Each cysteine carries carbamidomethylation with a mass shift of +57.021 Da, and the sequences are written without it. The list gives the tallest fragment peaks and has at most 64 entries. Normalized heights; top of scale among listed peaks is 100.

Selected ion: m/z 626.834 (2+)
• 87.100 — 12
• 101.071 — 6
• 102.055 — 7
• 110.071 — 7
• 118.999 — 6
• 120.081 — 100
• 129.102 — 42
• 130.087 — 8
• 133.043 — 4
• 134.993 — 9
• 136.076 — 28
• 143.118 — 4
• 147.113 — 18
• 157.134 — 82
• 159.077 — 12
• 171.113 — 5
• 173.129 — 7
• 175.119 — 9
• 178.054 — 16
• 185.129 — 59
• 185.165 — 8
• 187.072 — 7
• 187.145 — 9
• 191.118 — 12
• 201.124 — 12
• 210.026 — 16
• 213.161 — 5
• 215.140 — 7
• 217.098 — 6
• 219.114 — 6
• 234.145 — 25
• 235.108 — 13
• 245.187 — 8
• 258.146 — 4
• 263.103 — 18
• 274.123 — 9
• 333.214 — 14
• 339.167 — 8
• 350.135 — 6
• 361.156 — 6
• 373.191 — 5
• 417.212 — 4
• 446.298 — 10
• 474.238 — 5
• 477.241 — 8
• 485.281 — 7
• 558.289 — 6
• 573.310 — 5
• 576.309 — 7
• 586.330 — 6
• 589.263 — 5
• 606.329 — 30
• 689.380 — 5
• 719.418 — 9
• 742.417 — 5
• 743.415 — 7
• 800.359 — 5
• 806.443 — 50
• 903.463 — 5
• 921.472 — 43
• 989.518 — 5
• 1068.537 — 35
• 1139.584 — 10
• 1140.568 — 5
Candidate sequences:
1. LAFDSLCLVSK: 99%
Share of listed intensity explained: 71% | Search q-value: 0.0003 | Protein match: Midasin (MDN1, Q12019) | Position in protein: 4723-4733 | Order taken from the database: none
Assignments: 147.11 [y1]; 234.15 [y2]; 333.21 [y3]; 446.30 [y4]; 606.33 [y5]; 719.42 [y6]; 806.44 [y7]; 921.47 [y8]; 1068.54 [y9]; 1139.58 [y10]; 185.13 [b2]; 129.10 [y1-H2O]; 130.09 [y1-NH3]; 903.46 [y8-H2O]; 157.13 [a2]; 173.13 [internal-SL-CO]; 185.17 [internal-LV-CO]; 191.12 [internal-AF-CO]; 201.12 [internal-SL]; 213.16 [internal-LV]; 219.11 [internal-AF]; 235.11 [internal-FD-CO]; 263.10 [internal-FD]; 274.12 [internal-LC]; 350.14 [internal-FDS]; 361.16 [internal-SLC]; 373.19 [internal-CLV]; 474.24 [internal-SLCL]; 120.08 [imm F]; 133.04 [imm C(cam)]

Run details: Species listed for the study: Chlamydomonas reinhardtii and Saccharomyces cerevisiae. Recorded for this sample: material: cell lysate; medium: full medium with 2% glucose; extract: GFP-Trap co-immunoprecipitation, on-bead tryptic digest. Protease: trypsin. The spectra were recorded on Q Exactive HF. The peak lists were processed by MaxQuant, which moves fragments of known charge to their 1+ m/z.